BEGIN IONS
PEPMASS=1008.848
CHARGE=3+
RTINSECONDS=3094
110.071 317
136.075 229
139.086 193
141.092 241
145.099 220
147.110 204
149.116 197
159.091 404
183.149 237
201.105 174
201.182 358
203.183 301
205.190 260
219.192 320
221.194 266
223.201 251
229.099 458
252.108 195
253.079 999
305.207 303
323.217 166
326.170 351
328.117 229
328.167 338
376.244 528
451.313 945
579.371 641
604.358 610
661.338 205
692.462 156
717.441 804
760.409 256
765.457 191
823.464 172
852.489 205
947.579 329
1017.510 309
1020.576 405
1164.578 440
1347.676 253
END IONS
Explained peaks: 110.071 = H immonium, 159.091 = W immonium, 252.108 = b2, 328.167 = internal-PMV, 451.313 = y1, 579.371 = y3, 661.338 = b7, 760.409 = b8, 765.457 = y4, 852.489 = y5, 1017.510 = b11, 1020.576 = y7, 1164.578 = b12, 1347.676 = y10
Call: NHPAAGLVAEGFPMVVSPDDPASWGAK[+304.2054]
Assignment confidence: probable
PTMs: an iTRAQ 8-plex tag on K27
Explained intensity: 37%
Protein: Adenosine deaminase (C7M84_016424, A0A3R7LX68)
Organism: Penaeus vannamei
Measured neutral mass: 3023.522 Da

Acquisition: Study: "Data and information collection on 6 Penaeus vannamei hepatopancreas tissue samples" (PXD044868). Taxonomy: Penaeus vannamei. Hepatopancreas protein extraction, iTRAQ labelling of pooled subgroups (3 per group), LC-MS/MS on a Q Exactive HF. Conditions of this sample: material: hepatopancreas; treatment: white spot syndrome virus infection; time: 12 h post infection. Digestion enzyme: trypsin. Spectra from Q Exactive HF.